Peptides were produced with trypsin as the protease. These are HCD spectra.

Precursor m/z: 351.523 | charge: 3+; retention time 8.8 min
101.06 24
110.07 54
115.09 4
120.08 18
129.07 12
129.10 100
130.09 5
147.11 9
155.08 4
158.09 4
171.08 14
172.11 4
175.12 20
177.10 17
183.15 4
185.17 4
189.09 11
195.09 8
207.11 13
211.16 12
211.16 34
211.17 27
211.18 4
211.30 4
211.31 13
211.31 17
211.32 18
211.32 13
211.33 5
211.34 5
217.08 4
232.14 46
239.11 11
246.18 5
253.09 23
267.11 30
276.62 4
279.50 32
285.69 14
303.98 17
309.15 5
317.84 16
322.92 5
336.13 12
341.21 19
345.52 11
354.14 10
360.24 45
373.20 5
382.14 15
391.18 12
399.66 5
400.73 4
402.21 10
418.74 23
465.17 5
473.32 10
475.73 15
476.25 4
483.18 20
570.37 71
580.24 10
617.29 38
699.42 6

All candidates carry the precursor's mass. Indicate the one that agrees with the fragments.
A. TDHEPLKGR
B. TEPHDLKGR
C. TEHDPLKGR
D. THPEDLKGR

A = TDHEPLKGR. Number of matched b and y ions: 13 for A, 6 for B, 9 for C and 7 for D.

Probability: 99%
Ion assignments:
imm(H)	110.07
y1-NH3	158.09
y3-NH3^2	172.11
y1	175.12
a2	189.09
b2	217.08
y2	232.14
y7^3	279.50
y5^2	285.69
y8^3	317.84
b3-H2O	336.13
y6-H2O^2	341.21
parent-H2O^3	345.52
b3	354.14
y3	360.24
DHE internal	382.14
b7-H2O^2	402.21
y7^2	418.74
b4-H2O	465.17
y4	473.32
y8^2	476.25
b4	483.18
y5	570.37
b5	580.24
y6	699.42